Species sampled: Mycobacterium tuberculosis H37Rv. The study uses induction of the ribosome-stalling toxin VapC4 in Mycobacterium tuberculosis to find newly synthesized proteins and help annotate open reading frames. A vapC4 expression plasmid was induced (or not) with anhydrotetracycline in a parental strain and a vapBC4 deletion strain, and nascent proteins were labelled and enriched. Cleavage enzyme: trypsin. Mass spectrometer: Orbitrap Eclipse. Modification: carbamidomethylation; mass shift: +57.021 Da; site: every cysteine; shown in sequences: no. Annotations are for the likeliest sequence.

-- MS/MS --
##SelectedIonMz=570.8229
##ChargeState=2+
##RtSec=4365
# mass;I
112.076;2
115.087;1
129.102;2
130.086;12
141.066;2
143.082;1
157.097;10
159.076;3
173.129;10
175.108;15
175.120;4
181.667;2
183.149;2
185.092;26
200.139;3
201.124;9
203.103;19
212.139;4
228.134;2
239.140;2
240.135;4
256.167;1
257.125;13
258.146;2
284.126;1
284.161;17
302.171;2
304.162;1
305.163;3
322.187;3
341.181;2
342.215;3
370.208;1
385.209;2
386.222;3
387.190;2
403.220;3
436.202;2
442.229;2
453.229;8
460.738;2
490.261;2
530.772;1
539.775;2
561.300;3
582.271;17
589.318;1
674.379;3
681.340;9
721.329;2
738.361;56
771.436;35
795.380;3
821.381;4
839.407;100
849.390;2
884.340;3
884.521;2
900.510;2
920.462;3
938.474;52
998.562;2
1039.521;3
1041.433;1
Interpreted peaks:
175.120: y1 +R
490.261: y4 +LSD
561.300: y5 +A
674.379: y6 +I
771.436: y7 +P
386.222: y7^2
884.521: y8 +L
998.562: y9 +N
143.082: b2 +AA
257.125: b3 +N
370.208: b4 +L
115.087: a2
342.215: a4
First choice: AANLPIALSDR
Confidence in the match: probable
Chemical formula: C49H85N15O16
Calculated monoisotopic mass: 1139.6299 Da
Error: +1.2 ppm
Intensity explained: 14%
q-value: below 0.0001
Observed mass: 1139.631 Da
Residues whose order the peaks leave open: L8-D10